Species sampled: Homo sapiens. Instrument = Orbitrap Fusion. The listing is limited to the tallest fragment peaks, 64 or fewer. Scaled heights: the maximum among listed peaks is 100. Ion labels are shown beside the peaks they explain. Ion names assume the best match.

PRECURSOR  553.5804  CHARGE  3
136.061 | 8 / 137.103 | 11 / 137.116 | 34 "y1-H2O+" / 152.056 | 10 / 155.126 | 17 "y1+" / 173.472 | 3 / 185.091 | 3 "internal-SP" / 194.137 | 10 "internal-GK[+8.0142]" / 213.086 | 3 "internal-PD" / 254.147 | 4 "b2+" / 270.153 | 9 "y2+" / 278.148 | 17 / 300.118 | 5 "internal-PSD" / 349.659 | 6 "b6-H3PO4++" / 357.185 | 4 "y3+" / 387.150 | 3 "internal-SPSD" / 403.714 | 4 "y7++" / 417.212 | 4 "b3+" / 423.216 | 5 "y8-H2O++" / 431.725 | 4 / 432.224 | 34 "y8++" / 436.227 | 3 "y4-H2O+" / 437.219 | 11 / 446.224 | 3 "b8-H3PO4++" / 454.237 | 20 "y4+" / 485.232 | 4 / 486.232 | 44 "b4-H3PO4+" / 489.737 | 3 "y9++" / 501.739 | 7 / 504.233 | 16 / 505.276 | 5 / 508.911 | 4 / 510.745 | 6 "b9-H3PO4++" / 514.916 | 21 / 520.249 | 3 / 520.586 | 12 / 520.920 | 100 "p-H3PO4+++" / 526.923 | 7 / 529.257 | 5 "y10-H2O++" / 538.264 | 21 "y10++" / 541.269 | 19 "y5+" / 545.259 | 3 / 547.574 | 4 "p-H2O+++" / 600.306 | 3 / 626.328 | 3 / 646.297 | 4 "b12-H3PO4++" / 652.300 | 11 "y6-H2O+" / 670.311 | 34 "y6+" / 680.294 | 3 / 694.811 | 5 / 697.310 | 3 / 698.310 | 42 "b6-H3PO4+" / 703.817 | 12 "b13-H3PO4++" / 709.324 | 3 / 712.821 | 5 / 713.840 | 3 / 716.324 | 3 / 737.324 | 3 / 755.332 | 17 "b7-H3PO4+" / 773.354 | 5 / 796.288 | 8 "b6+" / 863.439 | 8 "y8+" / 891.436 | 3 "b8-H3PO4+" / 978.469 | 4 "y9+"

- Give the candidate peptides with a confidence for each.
  R[+10.0083]SYS[+79.9663]PDGK[+8.0142]ESPSDK[+8.0142] (almost certain, 99%)

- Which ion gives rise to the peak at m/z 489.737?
  The ion at m/z 489.737 is y9++, corresponding to the last 9 residues (DGKESPSDK), charge 2+.

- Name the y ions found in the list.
  y1, y2, y3, y4, y5, y6, y7, y8, y9 and y10.

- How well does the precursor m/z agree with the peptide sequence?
  m/z (calc) = 553.5804; error = -0.1 ppm.